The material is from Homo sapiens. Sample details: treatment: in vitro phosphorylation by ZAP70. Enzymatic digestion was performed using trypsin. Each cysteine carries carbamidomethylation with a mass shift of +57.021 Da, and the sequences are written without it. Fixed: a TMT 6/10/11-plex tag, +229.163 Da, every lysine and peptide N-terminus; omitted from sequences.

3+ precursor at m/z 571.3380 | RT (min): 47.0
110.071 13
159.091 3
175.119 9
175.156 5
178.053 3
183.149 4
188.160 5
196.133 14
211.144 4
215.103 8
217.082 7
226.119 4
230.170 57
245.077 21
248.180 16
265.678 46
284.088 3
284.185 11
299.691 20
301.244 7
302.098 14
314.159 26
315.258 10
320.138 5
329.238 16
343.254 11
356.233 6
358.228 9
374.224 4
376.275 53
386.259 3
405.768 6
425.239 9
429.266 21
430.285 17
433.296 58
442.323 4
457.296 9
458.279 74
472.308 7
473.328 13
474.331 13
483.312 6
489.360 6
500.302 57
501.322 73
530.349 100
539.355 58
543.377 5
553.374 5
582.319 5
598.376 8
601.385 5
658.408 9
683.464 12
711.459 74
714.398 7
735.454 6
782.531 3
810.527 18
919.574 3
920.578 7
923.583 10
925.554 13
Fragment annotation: y3 (530.349), b5 (711.459), b3 (501.322), y2 (433.296), intact tag (230.170), y1 (376.275), y3^2 (265.678), int. DE (245.077), b6 (810.527), b2 (430.285), b1 (329.238), int. DEG (302.098), b7 (925.554), a3 (473.328), a5 (683.464), y5 (658.408), int. PLVD (425.239), int. VD (215.103), b4 (598.376), a1 (301.244), int. DE-CO (217.082), b3-H2O (483.312), y4 (601.385), int. PL (211.144), int. PL-CO (183.149), int. GAP (226.119), a6 (782.531), int. DEG-H2O (284.088)
Leading candidate: VTAPLVDEGAPGK
Reliability: high
Calculated monoisotopic mass: 1710.9922 Da
Error: -0.0 ppm
Share of listed intensity explained: 58%
Cleavages seen: 12 of 12
Organism: Homo sapiens
Precursor neutral mass: 1710.992 Da
Order not shown by the fragments: none